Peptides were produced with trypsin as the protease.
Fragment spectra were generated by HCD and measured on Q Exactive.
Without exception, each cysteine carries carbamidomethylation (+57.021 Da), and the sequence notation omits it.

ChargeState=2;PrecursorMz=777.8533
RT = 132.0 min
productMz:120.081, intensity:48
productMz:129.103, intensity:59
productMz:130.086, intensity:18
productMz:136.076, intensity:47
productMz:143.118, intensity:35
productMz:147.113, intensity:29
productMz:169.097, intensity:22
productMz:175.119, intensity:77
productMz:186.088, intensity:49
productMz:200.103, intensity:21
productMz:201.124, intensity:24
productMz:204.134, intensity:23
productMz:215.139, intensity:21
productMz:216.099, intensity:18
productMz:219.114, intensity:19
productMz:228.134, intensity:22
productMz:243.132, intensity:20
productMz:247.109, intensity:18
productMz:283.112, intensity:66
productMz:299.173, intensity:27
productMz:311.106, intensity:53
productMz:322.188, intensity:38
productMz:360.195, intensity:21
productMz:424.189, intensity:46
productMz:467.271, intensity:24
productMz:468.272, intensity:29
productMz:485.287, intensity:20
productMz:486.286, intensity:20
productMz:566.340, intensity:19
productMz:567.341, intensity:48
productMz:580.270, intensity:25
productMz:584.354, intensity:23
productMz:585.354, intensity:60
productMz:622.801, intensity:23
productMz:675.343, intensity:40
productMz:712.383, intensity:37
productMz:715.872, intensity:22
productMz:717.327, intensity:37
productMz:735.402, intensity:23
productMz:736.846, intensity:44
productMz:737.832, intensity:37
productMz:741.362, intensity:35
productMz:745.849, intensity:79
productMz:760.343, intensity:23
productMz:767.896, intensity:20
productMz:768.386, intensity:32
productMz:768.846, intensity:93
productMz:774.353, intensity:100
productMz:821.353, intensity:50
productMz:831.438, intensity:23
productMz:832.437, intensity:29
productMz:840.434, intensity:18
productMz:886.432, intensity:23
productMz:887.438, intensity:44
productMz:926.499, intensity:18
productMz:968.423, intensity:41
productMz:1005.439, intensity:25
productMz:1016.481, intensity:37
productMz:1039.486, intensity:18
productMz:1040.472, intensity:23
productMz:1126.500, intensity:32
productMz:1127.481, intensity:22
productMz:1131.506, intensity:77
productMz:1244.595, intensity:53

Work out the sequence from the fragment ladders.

The precursor is at m/z 777.8533, its charge is 2+, and its neutral mass is 1553.692 Da.

y ladder, read from the C-terminal end, beginning with water plus a proton (19.018):
y1 175.119: +156.101 = R
y2 322.188: +147.069 = F
y4 580.270: +258.082 = a mass that would fit E + E
y5 717.327: +137.057 = H
y6 774.353: +57.026 = G
y7 887.438: +113.085 = L/I
y8 1016.481: +129.043 = E
y9 1131.506: +115.025 = D
y10 1244.595: +113.089 = L/I
Taking the last y ion from MH+ leaves 310.10 = maybe M(+15.99) + Y; order not shown

Reading the b ions from the N-terminus, with a proton (1.007) as the start:
b2 311.106: +310.099 = maybe M(+15.99) + Y; order not shown
b3 424.189: +113.083 = L/I

Sequence with mass gaps: (310.099 Da)LDELGH(258.082 Da)FR. Leu and Ile weigh the same, so both are written L.

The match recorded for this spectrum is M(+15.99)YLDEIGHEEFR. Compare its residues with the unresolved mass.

310.099 = M(+15.99)Y (calculated 310.099)
258.082 = EE (calculated 258.085)
Calculated mass 1553.682 Da; observed 1553.692 Da.

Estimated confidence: 99%
Fragment assignments: 774.353: y6; 768.846: precursor-H2O²⁺; 745.849: precursor-CH4SO²⁺; 175.119: y1; 1131.506: y9; 283.112: a2; 311.106: b2; 1244.595: y10; 120.081: imm F; 136.076: imm Y; 424.189: b3; 887.438: y7; 322.188: y2; 1016.481: y8; 717.327: y5; 580.270: y4; 1040.472: b9-CH4SO; 622.801: y10²⁺; 360.195: b3-CH4SO; 247.109: b2-CH4SO